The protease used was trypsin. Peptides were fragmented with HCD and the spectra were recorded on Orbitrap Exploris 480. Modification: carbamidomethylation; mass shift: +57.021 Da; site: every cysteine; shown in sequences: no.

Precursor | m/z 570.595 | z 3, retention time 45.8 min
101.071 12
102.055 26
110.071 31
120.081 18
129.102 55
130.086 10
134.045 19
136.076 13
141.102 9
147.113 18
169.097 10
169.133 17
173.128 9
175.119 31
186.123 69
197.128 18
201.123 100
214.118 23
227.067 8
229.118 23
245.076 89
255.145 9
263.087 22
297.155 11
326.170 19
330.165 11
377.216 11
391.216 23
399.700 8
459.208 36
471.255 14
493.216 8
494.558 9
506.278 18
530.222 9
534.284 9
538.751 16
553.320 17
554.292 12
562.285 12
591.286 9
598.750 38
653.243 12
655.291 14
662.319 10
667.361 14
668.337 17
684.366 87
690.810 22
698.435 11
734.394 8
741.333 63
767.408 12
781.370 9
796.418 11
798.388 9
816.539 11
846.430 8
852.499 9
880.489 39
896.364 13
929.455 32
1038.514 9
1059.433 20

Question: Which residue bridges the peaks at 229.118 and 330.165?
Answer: A residue mass of 101.048, that of threonine (T), matches the observed gap of 101.047.

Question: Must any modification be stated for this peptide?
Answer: No modifications to list.

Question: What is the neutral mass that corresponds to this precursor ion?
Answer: Neutral mass: 1708.763 Da; formula: (m/z − 1.00728) × 3.

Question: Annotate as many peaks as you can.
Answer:
| m/z | ion |
|---|---|
| 175.119 | y1 +R |
| 493.216 | y4 +TCG |
| 653.243 | y5 +C |
| 896.364 | y7 +DK |
| 1059.433 | y8 +Y |
| 530.222 | y8^2 |
| 598.750 | y9^2 +H |
| 655.291 | y10^2 +L |
| 690.810 | y11^2 +A |
| 741.333 | y12^2 +T |
| 494.558 | y12^3 |
| 229.118 | b2 +DL |
| 330.165 | b3 +T |
| 201.123 | a2 |
| 110.071 | imm(H) |
| 136.076 | imm(Y) |

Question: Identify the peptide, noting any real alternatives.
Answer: DLTALHYDKCTCGR - very strong